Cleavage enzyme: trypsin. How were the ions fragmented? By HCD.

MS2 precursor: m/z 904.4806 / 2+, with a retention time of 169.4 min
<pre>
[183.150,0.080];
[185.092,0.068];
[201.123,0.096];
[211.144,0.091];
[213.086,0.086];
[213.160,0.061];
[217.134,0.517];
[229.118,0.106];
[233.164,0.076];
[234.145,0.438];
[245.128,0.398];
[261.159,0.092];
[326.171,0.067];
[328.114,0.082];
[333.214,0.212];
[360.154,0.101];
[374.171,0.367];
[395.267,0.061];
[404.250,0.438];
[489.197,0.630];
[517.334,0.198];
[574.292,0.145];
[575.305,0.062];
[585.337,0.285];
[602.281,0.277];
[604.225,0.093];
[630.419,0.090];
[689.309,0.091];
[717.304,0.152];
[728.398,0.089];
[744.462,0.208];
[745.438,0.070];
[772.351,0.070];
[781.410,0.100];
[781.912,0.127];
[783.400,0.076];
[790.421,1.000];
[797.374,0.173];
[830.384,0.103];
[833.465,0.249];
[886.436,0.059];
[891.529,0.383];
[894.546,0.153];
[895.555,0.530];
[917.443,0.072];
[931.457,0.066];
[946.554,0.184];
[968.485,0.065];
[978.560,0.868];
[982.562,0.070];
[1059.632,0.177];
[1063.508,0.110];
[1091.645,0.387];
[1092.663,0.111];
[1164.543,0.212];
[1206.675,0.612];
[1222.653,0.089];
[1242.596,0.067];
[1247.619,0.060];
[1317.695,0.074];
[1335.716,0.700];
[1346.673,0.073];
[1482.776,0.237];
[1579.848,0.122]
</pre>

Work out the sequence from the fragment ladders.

The neutral mass calculated from the precursor m/z 904.4806 and charge 2+ is 1806.947 Da.

Stepping through the y ions from the C-terminus, beginning from water plus a proton (19.018):
y2 234.145: +215.127 = tentatively K + S, order unknown
y3 333.214: +99.069 = V
y4 404.250: +71.036 = A
y5 517.334: +113.084 = L/I
y6 630.419: +113.085 = L/I
y7 744.462: +114.043 = N
y8 891.529: +147.067 = F
y9 978.560: +87.031 = S
y10 1091.645: +113.085 = L/I
y11 1206.675: +115.030 = D
y12 1335.716: +129.041 = E
y13 1482.776: +147.060 = F
y14 1579.848: +97.072 = P
Mass difference, last y ion to MH+: 228.11 = tentatively D + L/I, or E + V, or M + P, order unknown

We read the b series from the N-terminus, starting from a proton (1.007):
b2 229.118: +228.111 = tentatively D + L/I, or E + V, or M + P, order unknown
b3 326.171: +97.053 = P
b5 602.281: +276.110 = tentatively E + F, order unknown
b6 717.304: +115.023 = D

These steps get as far as (228.111 Da)PFEDLSFNLLAV(215.127 Da), leaving the gaps open. Each L may be isoleucine.

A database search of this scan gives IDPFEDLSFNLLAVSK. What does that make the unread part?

- ID: calculated 228.111, observed 228.111
- SK: calculated 215.127, observed 215.127
Its calculated mass is 1806.940 Da, and the precursor gives 1806.947.

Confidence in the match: very high
Ion assignments: y2 234.145, y3 333.214, y4 404.250, y5 517.334, y6 630.419, y7 744.462, y8 891.529, y9 978.560, y10 1091.645, y11 1206.675, y12 1335.716, y13 1482.776, y14 1579.848, y14(2+) 790.421, b2 229.118, b3 326.171, b5 602.281, b6 717.304, y12-18 1317.695, y14-18(2+) 781.410, y14-17(2+) 781.912, a2 201.123, a6 689.309, internal DP-28 185.092, internal DP 213.086, internal PF-28 217.134, internal PF 245.128, internal DPF 360.154, internal PFE 374.171, internal DPFE 489.197